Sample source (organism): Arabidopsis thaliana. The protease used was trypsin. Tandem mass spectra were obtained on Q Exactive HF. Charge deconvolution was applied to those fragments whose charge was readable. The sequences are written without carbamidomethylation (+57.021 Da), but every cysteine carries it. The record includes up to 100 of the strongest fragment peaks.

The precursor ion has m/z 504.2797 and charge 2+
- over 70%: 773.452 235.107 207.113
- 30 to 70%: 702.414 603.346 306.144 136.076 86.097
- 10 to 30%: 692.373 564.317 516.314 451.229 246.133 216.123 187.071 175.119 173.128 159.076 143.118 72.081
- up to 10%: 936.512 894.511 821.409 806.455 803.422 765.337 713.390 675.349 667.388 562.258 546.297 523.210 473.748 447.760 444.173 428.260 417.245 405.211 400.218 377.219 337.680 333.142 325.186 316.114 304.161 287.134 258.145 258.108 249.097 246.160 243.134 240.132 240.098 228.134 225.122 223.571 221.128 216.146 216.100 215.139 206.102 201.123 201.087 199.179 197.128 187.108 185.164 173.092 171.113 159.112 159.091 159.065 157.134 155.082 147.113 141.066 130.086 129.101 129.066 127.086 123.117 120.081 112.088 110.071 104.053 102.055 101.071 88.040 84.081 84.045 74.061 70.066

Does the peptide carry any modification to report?
No.

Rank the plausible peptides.
#1 AYAVSVLER (99%)

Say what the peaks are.
immonium V = 72.08; immonium E-H2O = 84.05; immonium L/I = 86.10; immonium E = 102.06; immonium R-NH3 = 112.09; immonium Y = 136.08; internal AV-CO = 143.12; internal VS-CO = 159.11; internal AV = 171.11; y1 = 175.12; internal VS = 187.11; a2 = 207.11; internal LE-CO = 215.14; internal LE-H2O = 225.12; b2 = 235.11; internal AVS-H2O = 240.13; internal LE = 243.13; internal AVS = 258.15; y2-NH3 = 287.13; y2 = 304.16; b3 = 306.14; a4 = 377.22; y3-NH3 = 400.22; b4 = 405.21; y3 = 417.25; y4 = 516.31; y5 = 603.35; y6 = 702.41; y7 = 773.45; y8 = 936.51

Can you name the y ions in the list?
y1, y2, y3, y4, y5, y6, y7 and y8.

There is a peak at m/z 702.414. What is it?
At m/z 702.414: y6, corresponding to the last 6 residues (VSVLER), charge 1+.

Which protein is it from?
Phosphatidylinositol 3-kinase VPS34 (VPS34, P42339), residues 369 to 377 (shared; other genes: 3).